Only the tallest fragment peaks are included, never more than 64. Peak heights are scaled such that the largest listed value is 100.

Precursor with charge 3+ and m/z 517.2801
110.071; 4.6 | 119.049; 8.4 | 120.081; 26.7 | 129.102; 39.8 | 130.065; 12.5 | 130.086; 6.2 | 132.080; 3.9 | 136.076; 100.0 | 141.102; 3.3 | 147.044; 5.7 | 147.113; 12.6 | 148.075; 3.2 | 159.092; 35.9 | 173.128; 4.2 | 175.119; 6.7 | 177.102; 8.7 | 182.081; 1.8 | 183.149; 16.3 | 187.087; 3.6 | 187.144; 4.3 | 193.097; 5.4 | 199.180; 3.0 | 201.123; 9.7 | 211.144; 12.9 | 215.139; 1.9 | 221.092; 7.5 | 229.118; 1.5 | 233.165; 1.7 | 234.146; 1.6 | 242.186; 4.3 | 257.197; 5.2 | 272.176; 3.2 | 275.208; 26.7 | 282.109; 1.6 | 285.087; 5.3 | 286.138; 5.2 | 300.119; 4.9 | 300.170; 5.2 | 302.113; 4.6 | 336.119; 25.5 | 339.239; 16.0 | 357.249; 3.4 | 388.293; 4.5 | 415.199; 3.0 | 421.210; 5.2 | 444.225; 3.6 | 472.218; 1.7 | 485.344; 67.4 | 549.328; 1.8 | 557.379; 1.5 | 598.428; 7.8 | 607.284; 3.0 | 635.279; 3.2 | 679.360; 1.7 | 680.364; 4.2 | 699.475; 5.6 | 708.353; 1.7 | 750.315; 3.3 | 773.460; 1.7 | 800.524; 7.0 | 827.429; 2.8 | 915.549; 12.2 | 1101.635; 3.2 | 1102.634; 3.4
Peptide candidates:
1. YGDLWDTTIPIKK - 99%
Elemental formula: C73H112N16O21
Theoretical neutral mass: 1548.8188 Da
Precursor mass error: -0.2 ppm
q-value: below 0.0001
Order not shown by the fragments: Y1-G2
Labelled peaks: y1-H2O (129.102) | y1-NH3 (130.086) | imm Y (136.076) | y1 (147.113) | imm W (159.092) | int IP-CO (183.149) | int TI-CO (187.144) | a2 (193.097) | int DL-CO (201.123) | int IP (211.144) | int TI (215.139) | b2 (221.092) | int DL (229.118) | int IK (242.186) | y2-H2O (257.197) | int LW-CO (272.176) | y2 (275.208) | int GDL (286.138) | int LW (300.170) | int WD (302.113) | b3 (336.119) | int PIK (339.239) | y3 (388.293) | int DLW (415.199) | int GDLW (472.218) | y4 (485.344) | y5 (598.428) | a5 (607.284) | b5 (635.279) | y6 (699.475) | b6 (750.315) | y7 (800.524) | y8 (915.549) | y9 (1101.635) | y9 iso1 (1102.634)

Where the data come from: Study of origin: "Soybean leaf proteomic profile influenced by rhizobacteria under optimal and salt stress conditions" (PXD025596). Taxon: Glycine max. The sample: material: leaf; setting: growth chamber, vermiculite; time: 28 days after planting. The peptides result from digestion with trypsin. Instrument = Q Exactive HF.